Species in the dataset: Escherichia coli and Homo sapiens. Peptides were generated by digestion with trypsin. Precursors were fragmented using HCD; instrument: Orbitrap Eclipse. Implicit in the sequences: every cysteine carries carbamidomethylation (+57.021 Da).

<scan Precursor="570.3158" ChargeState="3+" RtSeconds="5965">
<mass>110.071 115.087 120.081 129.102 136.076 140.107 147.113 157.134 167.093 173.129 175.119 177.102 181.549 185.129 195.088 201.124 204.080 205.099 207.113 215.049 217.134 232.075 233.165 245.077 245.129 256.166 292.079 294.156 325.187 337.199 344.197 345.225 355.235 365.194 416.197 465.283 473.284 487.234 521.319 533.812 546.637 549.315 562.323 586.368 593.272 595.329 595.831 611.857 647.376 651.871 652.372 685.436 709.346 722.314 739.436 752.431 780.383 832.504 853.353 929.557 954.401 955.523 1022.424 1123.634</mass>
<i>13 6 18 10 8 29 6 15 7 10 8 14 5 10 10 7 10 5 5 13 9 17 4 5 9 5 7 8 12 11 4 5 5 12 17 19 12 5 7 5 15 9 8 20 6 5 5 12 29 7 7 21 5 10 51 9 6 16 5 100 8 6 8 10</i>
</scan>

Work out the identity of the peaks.
y1 +R 175.119 | y3 +LG 345.225 | y4 +Q 473.284 | y5 +I 586.368 | y6 +V 685.436 | y7 +F 832.504 | y8 +P 929.557 | y8^2 465.283 | y9^2 +H 533.812 | y10 +G 1123.634 | y10^2 562.323 | y11^2 +V 611.857 | y12^2 +A 647.376 | y13^2 +K(+56.03) 739.436 | y14^3 +C 546.637 | b2 +AC 232.075 | b3 +K(+56.03) 416.197 | b4 +A 487.234 | b7 +VGH 780.383 | a2 204.080 | internal GH-CO 167.093 | internal GH 195.088 | internal PF-CO 217.134 | internal PF 245.129 | internal K(+56.03)A 256.166 | internal VGH 294.156 | internal PFV 344.197 | internal K(+56.03)AV 355.235 | internal AVGH 365.194 | immonium H 110.071 | immonium F 120.081

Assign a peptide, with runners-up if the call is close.
ACK(+56.03)AVGHPFVIQLGR, probability 0.90